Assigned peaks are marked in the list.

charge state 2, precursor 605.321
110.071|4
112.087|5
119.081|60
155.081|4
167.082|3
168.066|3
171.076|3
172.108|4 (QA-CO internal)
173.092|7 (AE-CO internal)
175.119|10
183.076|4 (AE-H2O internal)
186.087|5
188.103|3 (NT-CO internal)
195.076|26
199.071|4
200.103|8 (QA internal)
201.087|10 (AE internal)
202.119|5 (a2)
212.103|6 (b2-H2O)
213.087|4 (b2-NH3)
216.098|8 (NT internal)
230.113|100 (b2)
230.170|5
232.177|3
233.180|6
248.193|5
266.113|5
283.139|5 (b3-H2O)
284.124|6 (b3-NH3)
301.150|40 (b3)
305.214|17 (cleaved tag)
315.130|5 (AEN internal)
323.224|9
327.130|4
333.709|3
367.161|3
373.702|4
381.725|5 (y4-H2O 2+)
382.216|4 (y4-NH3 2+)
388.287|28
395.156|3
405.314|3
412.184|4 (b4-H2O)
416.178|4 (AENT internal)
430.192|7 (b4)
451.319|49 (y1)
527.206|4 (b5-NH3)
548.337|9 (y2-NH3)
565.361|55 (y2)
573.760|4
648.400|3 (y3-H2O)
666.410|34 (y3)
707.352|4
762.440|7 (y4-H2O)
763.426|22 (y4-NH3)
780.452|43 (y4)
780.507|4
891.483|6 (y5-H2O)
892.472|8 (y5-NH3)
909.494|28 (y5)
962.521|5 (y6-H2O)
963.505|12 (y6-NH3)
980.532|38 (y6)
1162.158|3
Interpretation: TQAENTNK(tmtpro)
Match probability: 99%
Chemical formula: C43[13C]7H85N13[15N]2O19 | Intensity explained: 72% | From protein: B-cell receptor-associated protein 29 (BCAP29, Q9UHQ4) | Species: Homo sapiens | Order not fixed by the main ion series: T1-Q2

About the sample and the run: Biological source: Homo sapiens. Digestion: trypsin. Data were collected with HCD fragmentation on Orbitrap Exploris 480.